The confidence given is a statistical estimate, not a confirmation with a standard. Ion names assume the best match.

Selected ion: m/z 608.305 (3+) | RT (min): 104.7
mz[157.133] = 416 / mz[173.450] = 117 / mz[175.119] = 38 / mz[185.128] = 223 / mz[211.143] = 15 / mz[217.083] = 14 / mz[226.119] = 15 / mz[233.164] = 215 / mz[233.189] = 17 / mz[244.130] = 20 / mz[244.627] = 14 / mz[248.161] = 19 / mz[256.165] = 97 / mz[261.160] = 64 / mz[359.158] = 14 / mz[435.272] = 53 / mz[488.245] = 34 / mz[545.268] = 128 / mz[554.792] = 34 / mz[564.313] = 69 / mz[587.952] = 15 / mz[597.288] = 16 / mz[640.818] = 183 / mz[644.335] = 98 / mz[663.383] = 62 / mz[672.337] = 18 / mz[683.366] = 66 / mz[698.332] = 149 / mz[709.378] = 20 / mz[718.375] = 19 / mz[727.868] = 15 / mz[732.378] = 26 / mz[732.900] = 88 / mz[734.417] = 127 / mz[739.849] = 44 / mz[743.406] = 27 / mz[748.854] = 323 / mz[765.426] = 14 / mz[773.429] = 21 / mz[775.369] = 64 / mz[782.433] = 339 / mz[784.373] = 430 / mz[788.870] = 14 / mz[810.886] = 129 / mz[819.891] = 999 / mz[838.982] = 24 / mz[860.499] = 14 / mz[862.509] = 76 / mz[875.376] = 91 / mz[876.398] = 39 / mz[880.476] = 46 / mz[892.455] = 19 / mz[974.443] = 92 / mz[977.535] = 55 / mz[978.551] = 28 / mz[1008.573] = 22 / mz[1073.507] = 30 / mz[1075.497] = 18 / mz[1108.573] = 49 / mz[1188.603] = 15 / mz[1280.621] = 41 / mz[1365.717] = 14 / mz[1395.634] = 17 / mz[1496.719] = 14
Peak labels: 819.891 y15++, 784.373 y14++, 157.133 a2, 748.854 y13++, 185.128 b2, 233.164 FL-CO internal, 640.818 y11++, 698.332 y12++, 810.886 y15-H2O++, 734.417 y6, 256.165 b3, 862.509 y7, 564.313 y4, 775.369 y14-H2O++, 261.160 FL internal, 663.383 y5, 977.535 y8, 435.272 y3, 1108.573 y9, 739.849 y13-H2O++, 1280.621 y11, 175.119 y1, 554.792 y9++, 244.130 DK internal, 217.083 TD internal, 1496.719 y13, 359.158 AATD internal
Candidate peptides:
- ALAATDGDMDKAVEFLR (confidence 99%)
Molecular formula: C78H127N21O27S; Explained intensity: 71%; Cleavages seen: 13 of 16; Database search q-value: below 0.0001; Observed mass: 1821.893 Da; Residues whose order the peaks leave open: A1-L2, G7-D8, F15-L16

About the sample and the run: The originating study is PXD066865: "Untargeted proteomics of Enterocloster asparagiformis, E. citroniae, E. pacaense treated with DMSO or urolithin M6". Recorded for this sample: material: cell lysate; treatment: vehicle (DMSO); time: 4 h. Digestion of the proteins employed trypsin. Tandem mass spectra were obtained on Orbitrap Fusion.